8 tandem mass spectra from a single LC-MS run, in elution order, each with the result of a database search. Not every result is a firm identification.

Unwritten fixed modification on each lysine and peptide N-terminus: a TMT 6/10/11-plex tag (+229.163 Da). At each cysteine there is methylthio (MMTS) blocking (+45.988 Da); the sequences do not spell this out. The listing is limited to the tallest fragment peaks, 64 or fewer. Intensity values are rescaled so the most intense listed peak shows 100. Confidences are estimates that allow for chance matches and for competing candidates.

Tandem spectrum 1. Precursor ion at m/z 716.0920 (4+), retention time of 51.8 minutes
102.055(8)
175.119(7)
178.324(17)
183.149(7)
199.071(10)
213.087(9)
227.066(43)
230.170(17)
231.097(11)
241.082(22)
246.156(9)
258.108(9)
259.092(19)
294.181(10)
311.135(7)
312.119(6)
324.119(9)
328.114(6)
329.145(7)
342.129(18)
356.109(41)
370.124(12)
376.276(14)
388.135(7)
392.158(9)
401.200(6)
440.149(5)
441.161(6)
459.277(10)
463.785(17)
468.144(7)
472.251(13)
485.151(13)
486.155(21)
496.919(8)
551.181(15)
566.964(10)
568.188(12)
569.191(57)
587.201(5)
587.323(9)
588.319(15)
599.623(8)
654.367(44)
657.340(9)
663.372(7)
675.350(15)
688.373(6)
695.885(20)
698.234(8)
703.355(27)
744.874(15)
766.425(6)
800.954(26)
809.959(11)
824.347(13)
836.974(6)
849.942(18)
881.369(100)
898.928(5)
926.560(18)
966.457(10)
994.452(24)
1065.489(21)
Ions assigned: 175.119 = y1 +R; 246.156 = y2 +A; 472.251 = y4 +PE; 926.560 = y6 +PK; 463.785 = y6(2+); 703.355 = y10(2+); 898.928 = y13(2+) +PLT[Phospho]; 599.623 = y13(3+); 459.277 = b2 +TQ; 588.319 = b3 +E; 675.350 = b4 +S; 824.347 = b5 +C; 881.369 = b6 +G; 994.452 = b7 +I; 1065.489 = b8 +A; 654.367 = y10-H3PO4(2+); 744.874 = y11-H3PO4(2+); 849.942 = y13-H3PO4(2+); 657.340 = b4-H2O; 966.457 = a7; 392.158 = PLT[Phospho] internal; 102.055 = imm. E; 230.170 = intact tag
Rank 1: TQESCGIAPLT[Phospho]PSQS[Phospho]PKPEAR
Posterior probability: 0.80
Other possibilities: TQESCGIAPLT[Phospho]PS[Phospho]QSPKPEAR 0.15
These differ only in where the modification sits.

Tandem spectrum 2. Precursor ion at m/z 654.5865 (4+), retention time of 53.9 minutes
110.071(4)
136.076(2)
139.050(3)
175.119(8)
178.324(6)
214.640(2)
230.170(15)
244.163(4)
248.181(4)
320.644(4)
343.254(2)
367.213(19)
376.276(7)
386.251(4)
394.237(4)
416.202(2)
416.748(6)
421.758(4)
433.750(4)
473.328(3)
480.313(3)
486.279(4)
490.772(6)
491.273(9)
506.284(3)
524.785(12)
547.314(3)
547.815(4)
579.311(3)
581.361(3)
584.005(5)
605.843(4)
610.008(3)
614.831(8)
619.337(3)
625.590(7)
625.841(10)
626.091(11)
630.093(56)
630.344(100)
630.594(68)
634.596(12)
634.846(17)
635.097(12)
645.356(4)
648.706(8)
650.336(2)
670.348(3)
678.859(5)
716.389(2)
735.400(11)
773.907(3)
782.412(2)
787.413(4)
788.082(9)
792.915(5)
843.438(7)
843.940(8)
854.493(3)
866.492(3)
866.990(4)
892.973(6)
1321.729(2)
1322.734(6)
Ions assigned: 175.119 = y1 +R; 421.758 = y4(2+) +YKF; 486.279 = y5(2+) +E; 579.311 = y7(2+) +GE; 614.831 = y8(2+) +A; 678.859 = y9(2+) +Q; 735.400 = y10(2+) +L; 792.915 = y11(2+) +D; 843.438 = y12(2+) +T; 892.973 = y13(2+) +V; 244.163 = b2(2+) +TR; 416.202 = b4(2+) +YT[Phospho]; 670.348 = y9-NH3(2+); 367.213 = b4-H3PO4(2+); 416.748 = b5-H3PO4(2+); 524.785 = b7-H3PO4(2+); 645.356 = b9-H3PO4(2+); 773.907 = b12-H3PO4(2+); 630.093 = prec-H3PO4(4+); 650.336 = prec-NH3(4+); 136.076 = imm. Y; 230.170 = intact tag; 630.344 = prec-H3PO4(4+) 13C; 630.594 = prec-H3PO4(4+) 13C2; 843.940 = y12(2+) 13C
Rank 1: TRYT[Phospho]VTDLQAGEEYKFR
Posterior probability: 0.75
Other possibilities: T[Phospho]RYTVTDLQAGEEYKFR 0.20
These differ only in where the modification sits.

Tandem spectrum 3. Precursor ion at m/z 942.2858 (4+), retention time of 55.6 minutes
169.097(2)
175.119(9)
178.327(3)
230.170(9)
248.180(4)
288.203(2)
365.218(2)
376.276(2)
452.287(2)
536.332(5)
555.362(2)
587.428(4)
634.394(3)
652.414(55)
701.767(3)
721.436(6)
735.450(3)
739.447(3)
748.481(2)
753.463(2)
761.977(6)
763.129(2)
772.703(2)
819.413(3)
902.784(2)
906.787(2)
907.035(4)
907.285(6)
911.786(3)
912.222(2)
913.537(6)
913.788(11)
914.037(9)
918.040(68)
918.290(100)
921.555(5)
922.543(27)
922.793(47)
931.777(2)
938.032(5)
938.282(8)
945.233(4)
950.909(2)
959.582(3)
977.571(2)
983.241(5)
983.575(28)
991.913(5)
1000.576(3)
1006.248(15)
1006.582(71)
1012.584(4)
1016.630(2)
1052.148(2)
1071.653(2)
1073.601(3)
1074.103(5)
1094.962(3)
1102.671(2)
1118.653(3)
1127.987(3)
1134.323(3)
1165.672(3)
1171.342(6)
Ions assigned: 175.119 = y1 +R; 288.203 = y2 +I; 555.362 = y5 +PAV; 652.414 = y6 +P; 819.413 = y7 +S[Phospho]; 587.428 = b1 +K; 452.287 = b5(2+); 1071.653 = b7 +PA; 536.332 = b7(2+); 634.394 = b9(2+) +PV; 761.977 = b11(2+) +VR; 983.241 = b26(3+); 721.436 = y7-H3PO4; 1073.601 = y22-H3PO4(2+); 753.463 = b11-NH3(2+); 938.032 = prec-NH3(4+); 365.218 = PAPV internal; 230.170 = intact tag; 938.282 = prec-NH3(4+) 13C; 1074.103 = y22-H3PO4(2+) 13C
Rank 1: KTTGGPAPVVRPAIAGVATTTSLRADS[Phospho]PPAVIR
Posterior probability: 0.85
Other possibilities: none

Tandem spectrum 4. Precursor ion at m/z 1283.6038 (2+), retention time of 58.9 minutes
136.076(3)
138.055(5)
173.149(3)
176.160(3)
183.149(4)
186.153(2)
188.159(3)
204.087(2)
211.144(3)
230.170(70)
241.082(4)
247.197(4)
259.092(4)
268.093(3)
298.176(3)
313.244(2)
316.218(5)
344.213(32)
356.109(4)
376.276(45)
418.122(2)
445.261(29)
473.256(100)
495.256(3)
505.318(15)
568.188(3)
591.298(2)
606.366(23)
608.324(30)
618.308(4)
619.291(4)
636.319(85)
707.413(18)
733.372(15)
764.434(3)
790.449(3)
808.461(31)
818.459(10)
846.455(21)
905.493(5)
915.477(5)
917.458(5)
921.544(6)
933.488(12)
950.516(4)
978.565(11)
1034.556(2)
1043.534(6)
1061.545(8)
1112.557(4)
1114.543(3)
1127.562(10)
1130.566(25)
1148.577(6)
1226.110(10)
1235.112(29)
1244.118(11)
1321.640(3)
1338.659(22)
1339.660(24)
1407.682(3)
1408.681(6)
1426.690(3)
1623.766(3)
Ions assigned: 376.276 = y1 +K; 505.318 = y2 +E; 606.366 = y3 +T; 707.413 = y4 +T; 808.461 = y5 +T; 921.544 = y6 +I; 978.565 = y7 +G; 1127.562 = y8 +C; 1338.659 = y10 +PN; 344.213 = b1 +N; 473.256 = b2 +E; 636.319 = b3 +Y; 733.372 = b4 +P; 846.455 = b5 +L; 933.488 = b6 +S; 1061.545 = b7 +Q; 790.449 = y5-H2O; 1321.640 = y10-NH3; 1407.682 = y11-H3PO4; 618.308 = b3-H2O; 619.291 = b3-NH3; 915.477 = b6-H2O; 1043.534 = b7-H2O; 1130.566 = b8-H3PO4; 316.218 = a1; 445.261 = a2; 608.324 = a3; 818.459 = a5; 905.493 = a6; 183.149 = PL-CO internal; 211.144 = PL internal; 298.176 = PLS internal; 418.122 = PNCG internal; 136.076 = imm. Y; 230.170 = intact tag; 1339.660 = y10 13C
Rank 1: NEYPLSQS[Phospho]PNCGITTTEK
Posterior probability: 0.99
Other possibilities: none

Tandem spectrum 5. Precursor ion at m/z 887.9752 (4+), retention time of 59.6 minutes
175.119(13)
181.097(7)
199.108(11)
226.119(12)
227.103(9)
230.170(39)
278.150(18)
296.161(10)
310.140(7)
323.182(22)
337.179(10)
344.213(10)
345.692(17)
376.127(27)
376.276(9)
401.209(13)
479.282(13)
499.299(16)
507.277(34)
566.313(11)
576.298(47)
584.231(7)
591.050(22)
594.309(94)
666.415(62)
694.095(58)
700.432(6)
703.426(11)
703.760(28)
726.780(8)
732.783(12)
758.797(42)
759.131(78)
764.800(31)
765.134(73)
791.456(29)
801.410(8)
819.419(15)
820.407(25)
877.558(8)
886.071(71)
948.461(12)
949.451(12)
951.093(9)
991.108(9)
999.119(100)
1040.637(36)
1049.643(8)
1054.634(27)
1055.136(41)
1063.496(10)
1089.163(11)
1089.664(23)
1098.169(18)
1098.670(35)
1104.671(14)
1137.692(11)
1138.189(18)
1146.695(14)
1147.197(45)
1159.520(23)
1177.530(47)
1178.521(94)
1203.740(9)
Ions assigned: 175.119 = y1 +R; 499.299 = y4 +PQV; 1104.671 = y7 +TFK; 1203.740 = y8 +V; 886.071 = y11(2+) +PLK; 591.050 = y11(3+); 999.119 = y13(2+) +PE; 666.415 = y13(3+); 791.456 = y16(3+) +PPT[Phospho]; 344.213 = b2 +GG; 507.277 = b3 +Y; 594.309 = b4 +S; 819.419 = b6 +PQ; 948.461 = b7 +E; 1177.530 = b10 +GGD; 877.558 = y11-NH3(2+); 1040.637 = y14-H3PO4(2+); 1089.163 = y15-H3PO4(2+); 1137.692 = y16-H3PO4(2+); 576.298 = b4-H2O; 801.410 = b6-H2O; 1159.520 = b10-H2O; 479.282 = a3; 566.313 = a4; 199.108 = PE-CO internal; 226.119 = PQ internal; 227.103 = PE internal; 310.140 = DPP internal; 376.127 = PPT[Phospho] internal; 584.231 = PQEGGD internal; 230.170 = intact tag; 1089.664 = y15-H3PO4(2+) 13C; 1138.189 = y16-H3PO4(2+) 13C
Rank 1: GGYSPQEGGDPPT[Phospho]PEPLKVTFKPQVR
Posterior probability: 0.98
Other possibilities: none

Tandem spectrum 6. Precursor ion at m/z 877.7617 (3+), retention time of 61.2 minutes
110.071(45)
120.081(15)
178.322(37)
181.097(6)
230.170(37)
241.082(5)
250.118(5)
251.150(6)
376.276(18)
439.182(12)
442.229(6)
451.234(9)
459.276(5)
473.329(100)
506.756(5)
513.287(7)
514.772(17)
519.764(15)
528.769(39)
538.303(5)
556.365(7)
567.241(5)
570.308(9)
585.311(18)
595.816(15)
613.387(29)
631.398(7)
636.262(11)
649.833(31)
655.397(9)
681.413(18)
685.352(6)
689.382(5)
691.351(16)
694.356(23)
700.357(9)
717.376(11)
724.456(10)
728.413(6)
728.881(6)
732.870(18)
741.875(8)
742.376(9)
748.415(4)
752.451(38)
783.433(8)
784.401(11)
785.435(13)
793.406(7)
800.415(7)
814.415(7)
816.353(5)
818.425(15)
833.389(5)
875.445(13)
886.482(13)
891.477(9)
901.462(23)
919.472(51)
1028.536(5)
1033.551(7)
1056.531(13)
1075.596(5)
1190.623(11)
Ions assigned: 376.276 = y1 +K; 473.329 = y2 +P; 513.287 = b3 +GPE; 570.308 = b4 +G; 717.376 = b5 +F; 818.425 = b6 +T; 919.472 = b7 +T; 1056.531 = b8 +H; 528.769 = b8(2+); 585.311 = b9(2+) +L; 649.833 = b10(2+) +E; 700.357 = b11(2+) +T; 556.365 = y3-H3PO4; 613.387 = y4-H3PO4; 728.413 = y5-H3PO4; 785.435 = y6-H3PO4; 886.482 = y7-H3PO4; 1033.551 = y8-H3PO4; 800.415 = b6-H2O; 901.462 = b7-H2O; 519.764 = b8-H2O(2+); 691.351 = b11-H2O(2+); 741.875 = b12-H2O(2+); 689.382 = a5; 891.477 = a7; 1028.536 = a8; 251.150 = HL internal; 110.071 = imm. H; 120.081 = imm. F; 230.170 = intact tag; 742.376 = b12-H2O(2+) 13C
Rank 1: GPEGFTTHLETTFTGDGT[Phospho]PK
Posterior probability: 0.98
Other possibilities: none

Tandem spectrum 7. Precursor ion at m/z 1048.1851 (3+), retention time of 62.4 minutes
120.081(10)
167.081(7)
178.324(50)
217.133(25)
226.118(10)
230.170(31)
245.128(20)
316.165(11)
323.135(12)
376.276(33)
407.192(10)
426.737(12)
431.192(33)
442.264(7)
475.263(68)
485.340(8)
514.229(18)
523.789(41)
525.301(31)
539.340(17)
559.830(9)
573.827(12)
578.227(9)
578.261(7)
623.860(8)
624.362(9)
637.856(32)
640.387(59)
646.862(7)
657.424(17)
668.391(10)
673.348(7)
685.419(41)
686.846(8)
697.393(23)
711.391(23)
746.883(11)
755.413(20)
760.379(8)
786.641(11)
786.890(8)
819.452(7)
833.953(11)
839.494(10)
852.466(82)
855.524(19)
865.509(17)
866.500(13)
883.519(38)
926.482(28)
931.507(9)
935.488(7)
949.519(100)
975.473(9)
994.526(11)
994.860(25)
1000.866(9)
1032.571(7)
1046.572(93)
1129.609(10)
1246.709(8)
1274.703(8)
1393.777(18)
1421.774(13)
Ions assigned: 376.276 = y1 +K; 539.340 = y2 +Y; 640.387 = y3 +T; 755.413 = y4 +D; 852.466 = y5 +P; 426.737 = y5(2+); 949.519 = y6 +P; 475.263 = y6(2+); 1046.572 = y7 +P; 523.789 = y7(2+); 485.340 = b2 +VR; 685.419 = b4 +AE; 883.519 = b6 +PT; 442.264 = b6(2+); 686.846 = b10(2+); 760.379 = b11(2+) +F; 975.473 = b15(2+); 931.507 = y6-H2O; 1129.609 = y8-CH4SO; 668.391 = b4-NH3; 865.509 = b6-H2O; 866.500 = b6-NH3; 525.301 = b8-H3PO4(2+); 573.827 = b9-H3PO4(2+); 1274.703 = b10-H3PO4; 637.856 = b10-H3PO4(2+); 1421.774 = b11-H3PO4; 711.391 = b11-H3PO4(2+); 926.482 = b15-H3PO4(2+); 657.424 = a4; 855.524 = a6; 217.133 = FP-CO internal; 226.118 = PQ internal; 245.128 = FP internal; 316.165 = PFA internal; 407.192 = PPPD internal; 431.192 = PFAD internal; 578.227 = PFADM[Oxidation] internal; 120.081 = imm. F; 230.170 = intact tag
Rank 1: VRAEPTPS[Phospho]PQFPFADM[Oxidation]PPPDTYK
Posterior probability: 0.99
Other possibilities: none

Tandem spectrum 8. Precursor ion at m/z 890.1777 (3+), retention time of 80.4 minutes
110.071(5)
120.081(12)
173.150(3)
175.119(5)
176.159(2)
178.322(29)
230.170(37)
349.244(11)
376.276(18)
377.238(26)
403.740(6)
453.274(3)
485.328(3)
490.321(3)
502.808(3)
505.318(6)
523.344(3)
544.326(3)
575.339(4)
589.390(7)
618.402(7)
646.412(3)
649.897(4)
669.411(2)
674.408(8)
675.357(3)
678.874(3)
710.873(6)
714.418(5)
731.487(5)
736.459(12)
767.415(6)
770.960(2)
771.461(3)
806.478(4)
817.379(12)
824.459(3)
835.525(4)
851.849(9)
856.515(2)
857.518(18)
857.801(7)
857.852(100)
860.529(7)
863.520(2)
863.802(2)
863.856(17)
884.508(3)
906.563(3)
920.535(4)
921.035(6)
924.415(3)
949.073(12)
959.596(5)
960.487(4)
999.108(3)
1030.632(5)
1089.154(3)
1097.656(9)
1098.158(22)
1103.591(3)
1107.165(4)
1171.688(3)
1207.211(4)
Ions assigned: 376.276 = y1 +K; 505.318 = y2 +E; 618.402 = y3 +L; 731.487 = y4 +I; 860.529 = y5 +E; 959.596 = y6 +V; 1030.632 = y7 +A; 377.238 = b1 +F; 575.339 = b3 +PT; 674.408 = b4 +V; 771.461 = b5 +P; 949.073 = y13-H3PO4(2+); 1097.656 = y16-H3PO4(2+); 649.897 = b8-H3PO4(2+); 714.418 = b9-H3PO4(2+); 770.960 = b10-H3PO4(2+); 806.478 = b11-H3PO4(2+); 920.535 = b13-H3PO4(2+); 349.244 = a1; 646.412 = a4; 857.518 = prec-H3PO4(3+); 884.508 = prec-NH3(3+); 120.081 = imm. F; 230.170 = intact tag; 921.035 = b13-H3PO4(2+) 13C
Rank 1: FPTVPTKS[Phospho]ELAVEILEK
Posterior probability: 0.70
Other possibilities: FPTVPT[Phospho]KSELAVEILEK 0.30
These differ only in where the modification sits.

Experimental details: The material is from Mus musculus. Sample conditions: strain: C57BL/6J; material: quadriceps muscle; extract: TiO2 phosphopeptide enrichment (acetyl-lysine flow-through); sex: male; mixed groups: young, aged, aged + Corylin, pooled reference. The proteins had been digested by trypsin. The experiment used Orbitrap Fusion Lumos as its mass spectrometer.